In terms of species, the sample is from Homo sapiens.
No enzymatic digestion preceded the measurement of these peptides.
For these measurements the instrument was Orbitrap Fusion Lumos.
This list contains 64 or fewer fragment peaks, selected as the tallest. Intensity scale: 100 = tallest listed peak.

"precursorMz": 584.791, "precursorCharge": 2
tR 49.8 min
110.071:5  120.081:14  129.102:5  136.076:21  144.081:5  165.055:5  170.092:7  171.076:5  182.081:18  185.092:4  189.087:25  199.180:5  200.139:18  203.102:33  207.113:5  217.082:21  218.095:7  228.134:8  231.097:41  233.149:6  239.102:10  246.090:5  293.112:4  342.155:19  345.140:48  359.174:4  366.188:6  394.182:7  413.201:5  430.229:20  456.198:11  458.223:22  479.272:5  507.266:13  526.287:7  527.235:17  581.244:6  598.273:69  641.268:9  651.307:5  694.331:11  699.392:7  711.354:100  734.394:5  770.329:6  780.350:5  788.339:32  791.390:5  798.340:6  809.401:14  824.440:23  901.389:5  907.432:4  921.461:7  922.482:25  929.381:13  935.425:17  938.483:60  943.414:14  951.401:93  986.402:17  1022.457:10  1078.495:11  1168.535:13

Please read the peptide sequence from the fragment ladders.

A neutral mass of 1167.567 Da follows from the precursor at m/z 584.791 with charge 2+.

The y series goes from the C-terminus, and its starting value is water plus a proton (19.018):
y2 342.155: +323.137 = perhaps H + W (order unknown)
y3 456.198: +114.043 = N
y4 527.235: +71.037 = A
y5 598.273: +71.038 = A
y6 711.354: +113.081 = L/I
y7 824.440: +113.086 = L/I
y8 938.483: +114.043 = N
From: last y ion; to: whole peptide (MH+); difference: 230.09 = perhaps E + T, or M + V (order unknown)

Beginning at a proton (1.007), read the b ions from the N-terminus:
b2 231.097: +230.090 = perhaps E + T, or M + V (order unknown)
b3 345.140: +114.043 = N
b4 458.223: +113.083 = L/I

Partial sequence: <230.090>NLLAAN<323.137>. Leu and Ile weigh the same, so both are written L.

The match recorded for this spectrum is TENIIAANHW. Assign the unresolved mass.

230.090 = TE (calculated 230.090)
323.137 = HW (calculated 323.138)
The peptide's calculated mass is 1167.567 Da.

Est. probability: 0.99
Identified fragments: 110.071 [immonium H], 200.139 [internal NI-CO], 203.102 [a_2], 228.134 [internal NI], 231.097 [b_2], 342.155 [y_2], 345.140 [b_3], 394.182 [internal AANH], 430.229 [a_4], 456.198 [y_3], 458.223 [b_4], 527.235 [y_4], 581.244 [y_5-NH3], 598.273 [y_5], 694.331 [y_6-NH3], 711.354 [y_6], 824.440 [y_7], 921.461 [y_8-NH3], 938.483 [y_8]
Looks chimeric with: SEYFRDMGY/2 at m/z 584.24, with 182.081 [y_1], 217.082 [b_2], 239.102 [y_2], 641.268 [y_5], 788.339 [y_6], 798.340 [b_6], 929.381 [b_7], 951.401 [y_7], 986.402 [b_8]